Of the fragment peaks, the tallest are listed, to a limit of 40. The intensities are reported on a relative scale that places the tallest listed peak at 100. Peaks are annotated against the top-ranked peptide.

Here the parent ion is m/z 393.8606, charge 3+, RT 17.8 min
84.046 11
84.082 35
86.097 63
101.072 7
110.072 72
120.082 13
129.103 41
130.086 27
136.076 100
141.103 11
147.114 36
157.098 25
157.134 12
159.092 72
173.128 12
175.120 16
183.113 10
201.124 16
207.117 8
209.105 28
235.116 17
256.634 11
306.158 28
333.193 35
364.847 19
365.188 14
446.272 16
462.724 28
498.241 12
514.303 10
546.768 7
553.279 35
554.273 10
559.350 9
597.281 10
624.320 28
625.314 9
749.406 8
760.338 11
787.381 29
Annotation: {"84.082": "Imm-K-NH3", "110.072": "Imm-H", "129.103": "y1-H2O+", "130.086": "y1-NH3+", "136.076": "Imm-Y", "147.114": "y1+", "157.098": "a2+", "159.092": "Imm-W", "209.105": "int. AH", "306.158": "int. PAH", "333.193": "y2+", "364.847": "y9+++", "462.724": "y7++", "498.241": "y8++", "546.768": "y9++", "553.279": "y4+", "597.281": "int. PAHYAG", "624.320": "y5+", "787.381": "y6+"}
Peptide call: SPAHYAGYWK
Match probability: 0.99
Chemical formula: C57H74N14O14 | Theoretical neutral mass: 1178.5509 Da | Error: +7.7 ppm | Cleavages seen: 8 of 9 | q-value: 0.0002 | Protein: Enoyl-CoA delta isomerase 1, mitochondrial (ECI1, P42126) | Location: 117-126 | Taxon: Homo sapiens

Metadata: Species of origin: Homo sapiens. Sample details: material: kidney biopsy, formalin-fixed paraffin-embedded; clinical group: focal segmental glomerulosclerosis (children). Proteins were cut into peptides with trypsin. MS2 spectra: HCD, acquired on Q Exactive HF.